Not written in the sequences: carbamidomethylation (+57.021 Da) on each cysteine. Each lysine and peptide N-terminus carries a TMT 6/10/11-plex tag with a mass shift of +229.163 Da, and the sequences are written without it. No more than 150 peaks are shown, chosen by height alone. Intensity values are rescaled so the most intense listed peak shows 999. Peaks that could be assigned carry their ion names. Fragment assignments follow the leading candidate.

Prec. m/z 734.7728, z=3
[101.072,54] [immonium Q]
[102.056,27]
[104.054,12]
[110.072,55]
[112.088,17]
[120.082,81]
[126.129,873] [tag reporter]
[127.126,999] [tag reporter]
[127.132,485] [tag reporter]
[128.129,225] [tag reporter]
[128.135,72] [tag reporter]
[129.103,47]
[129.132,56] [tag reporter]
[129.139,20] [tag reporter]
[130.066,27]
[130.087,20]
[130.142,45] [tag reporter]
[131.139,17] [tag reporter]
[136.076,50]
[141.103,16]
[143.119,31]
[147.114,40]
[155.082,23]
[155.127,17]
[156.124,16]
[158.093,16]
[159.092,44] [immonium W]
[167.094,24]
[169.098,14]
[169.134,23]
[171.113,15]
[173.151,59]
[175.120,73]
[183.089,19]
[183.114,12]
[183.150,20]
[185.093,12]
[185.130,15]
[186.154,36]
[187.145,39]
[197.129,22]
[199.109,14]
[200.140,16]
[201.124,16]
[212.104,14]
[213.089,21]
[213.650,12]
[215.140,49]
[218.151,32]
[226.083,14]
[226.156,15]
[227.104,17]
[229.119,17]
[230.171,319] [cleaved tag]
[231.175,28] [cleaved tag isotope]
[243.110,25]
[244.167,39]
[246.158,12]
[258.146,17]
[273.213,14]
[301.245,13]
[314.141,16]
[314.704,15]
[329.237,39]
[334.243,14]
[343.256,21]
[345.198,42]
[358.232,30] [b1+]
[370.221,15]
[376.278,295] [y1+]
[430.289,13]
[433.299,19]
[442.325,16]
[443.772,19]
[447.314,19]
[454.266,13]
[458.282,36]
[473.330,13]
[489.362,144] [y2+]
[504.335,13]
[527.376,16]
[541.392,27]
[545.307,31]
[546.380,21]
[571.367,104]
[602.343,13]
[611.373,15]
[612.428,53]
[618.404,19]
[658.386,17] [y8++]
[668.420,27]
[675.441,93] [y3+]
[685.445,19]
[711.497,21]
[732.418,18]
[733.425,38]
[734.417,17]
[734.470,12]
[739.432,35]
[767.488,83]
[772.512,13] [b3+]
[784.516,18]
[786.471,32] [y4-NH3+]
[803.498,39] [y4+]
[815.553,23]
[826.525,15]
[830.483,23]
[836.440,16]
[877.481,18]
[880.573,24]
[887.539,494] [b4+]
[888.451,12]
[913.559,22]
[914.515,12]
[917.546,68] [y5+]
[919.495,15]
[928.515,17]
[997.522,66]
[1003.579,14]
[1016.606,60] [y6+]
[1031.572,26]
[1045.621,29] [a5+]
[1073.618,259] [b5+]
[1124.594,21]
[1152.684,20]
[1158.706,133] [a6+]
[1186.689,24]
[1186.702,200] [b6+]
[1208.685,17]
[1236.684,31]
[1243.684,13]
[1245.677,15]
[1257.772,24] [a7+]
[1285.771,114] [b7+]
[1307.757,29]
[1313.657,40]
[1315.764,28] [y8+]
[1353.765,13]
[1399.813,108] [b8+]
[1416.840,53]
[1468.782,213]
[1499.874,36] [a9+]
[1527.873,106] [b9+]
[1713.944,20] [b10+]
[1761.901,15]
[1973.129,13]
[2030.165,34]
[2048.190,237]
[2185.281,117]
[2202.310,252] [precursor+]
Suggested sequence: QGKDWIVNQWIK, 0.99
Modified residues: only the fixed ones | Calculated monoisotopic mass: 2201.2929 Da | Precursor mass error: +1.6 ppm | Explained intensity: 63% | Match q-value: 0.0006 | Organism: Cupriavidus necator

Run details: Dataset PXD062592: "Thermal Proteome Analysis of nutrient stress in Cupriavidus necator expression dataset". Organism(s): Cupriavidus necator H16. Recorded for this sample: strain: H16; material: cells. Proteolytic enzyme: trypsin. MS used: Q Exactive. Where isotope peaks gave a fragment's charge, it was converted to its singly charged m/z.